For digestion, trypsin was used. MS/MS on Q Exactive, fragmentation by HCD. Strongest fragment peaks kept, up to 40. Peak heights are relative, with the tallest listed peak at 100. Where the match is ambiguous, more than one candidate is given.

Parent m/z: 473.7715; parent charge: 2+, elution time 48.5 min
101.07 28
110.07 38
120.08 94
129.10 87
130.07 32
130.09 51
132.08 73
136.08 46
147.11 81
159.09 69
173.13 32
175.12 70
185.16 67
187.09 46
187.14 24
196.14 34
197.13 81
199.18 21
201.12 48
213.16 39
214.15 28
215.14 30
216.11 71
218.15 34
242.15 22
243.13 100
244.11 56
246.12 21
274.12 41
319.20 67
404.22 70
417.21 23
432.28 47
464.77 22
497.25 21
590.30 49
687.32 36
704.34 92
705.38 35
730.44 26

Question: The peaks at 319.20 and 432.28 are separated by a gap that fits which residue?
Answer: Delta = 113.08; match: leucine or isoleucine (L/I) (residue mass 113.08).

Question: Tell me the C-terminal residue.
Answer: K = lysine.

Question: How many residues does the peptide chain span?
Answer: Number of residues: 8.

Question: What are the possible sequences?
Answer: QLSWITAK (confidence 99%)

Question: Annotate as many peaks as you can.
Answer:
129.10 y(1)-H2O
147.11 y(1)
159.09 imm W
319.20 y(3)
130.09 y(1)-NH3
201.12 y(2)-NH3
432.28 y(4)
218.15 y(2)
101.07 a(1)
214.15 a(2)
242.15 b(2)
464.77 prec-H2O++
497.25 b(4)-H2O

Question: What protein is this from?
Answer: Rabaptin-5-associated exchange factor for Rab5 (Rabex-5, Q9W0H9), residues 247 to 254.